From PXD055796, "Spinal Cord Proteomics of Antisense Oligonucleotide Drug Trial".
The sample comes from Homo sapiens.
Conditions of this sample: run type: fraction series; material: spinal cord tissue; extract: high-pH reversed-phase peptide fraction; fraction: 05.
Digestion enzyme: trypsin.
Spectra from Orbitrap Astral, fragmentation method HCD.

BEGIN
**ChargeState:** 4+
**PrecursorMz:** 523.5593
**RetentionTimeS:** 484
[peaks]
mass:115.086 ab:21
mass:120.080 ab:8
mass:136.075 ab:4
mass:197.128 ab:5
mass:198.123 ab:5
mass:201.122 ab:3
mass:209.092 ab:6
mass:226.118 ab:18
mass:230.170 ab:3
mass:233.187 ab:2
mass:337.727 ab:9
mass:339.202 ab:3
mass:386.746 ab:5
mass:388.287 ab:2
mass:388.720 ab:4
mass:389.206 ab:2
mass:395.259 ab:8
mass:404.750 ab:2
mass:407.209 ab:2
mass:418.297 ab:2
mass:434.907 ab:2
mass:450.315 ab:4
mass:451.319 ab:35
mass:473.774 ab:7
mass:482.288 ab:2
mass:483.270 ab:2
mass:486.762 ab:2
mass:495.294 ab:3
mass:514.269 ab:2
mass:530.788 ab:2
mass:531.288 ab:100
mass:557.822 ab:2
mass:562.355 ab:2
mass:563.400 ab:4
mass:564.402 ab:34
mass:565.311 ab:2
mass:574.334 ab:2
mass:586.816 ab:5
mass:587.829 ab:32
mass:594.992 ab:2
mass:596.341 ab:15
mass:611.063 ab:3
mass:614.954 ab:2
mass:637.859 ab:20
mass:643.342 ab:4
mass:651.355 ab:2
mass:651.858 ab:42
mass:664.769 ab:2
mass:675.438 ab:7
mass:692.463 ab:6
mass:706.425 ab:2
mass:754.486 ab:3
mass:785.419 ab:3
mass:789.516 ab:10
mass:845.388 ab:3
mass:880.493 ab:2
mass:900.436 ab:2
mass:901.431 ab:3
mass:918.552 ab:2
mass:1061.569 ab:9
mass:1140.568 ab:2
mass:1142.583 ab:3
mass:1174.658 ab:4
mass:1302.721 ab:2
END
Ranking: {"(+304.21)-RWEVADLQPQLK(+304.21)": "99%"}
Chemical formula: C83[13C]14H157N21[15N]4O25
Matched intensity: 65%
Bonds covered: 8 of 11
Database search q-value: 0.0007
Measured neutral mass: 2090.208 Da
Order not fixed by the main ion series: R1-E3, V4-A5
Fragment matches: 198.123 int QP-CO | 226.118 int QP | 339.202 int LQP | 386.746 y4-NH3++ | 388.720 b3++ | 395.259 y4++ | 451.319 y1+ | 473.774 b5++ | 531.288 b6++ | 564.402 y2+ | 587.829 b7++ | 643.342 b8-NH3++ | 651.858 b8++ | 675.438 y3-NH3+ | 692.463 y3+ | 789.516 y4+ | 1061.569 b6+ | 1174.658 b7+ | 1302.721 b8+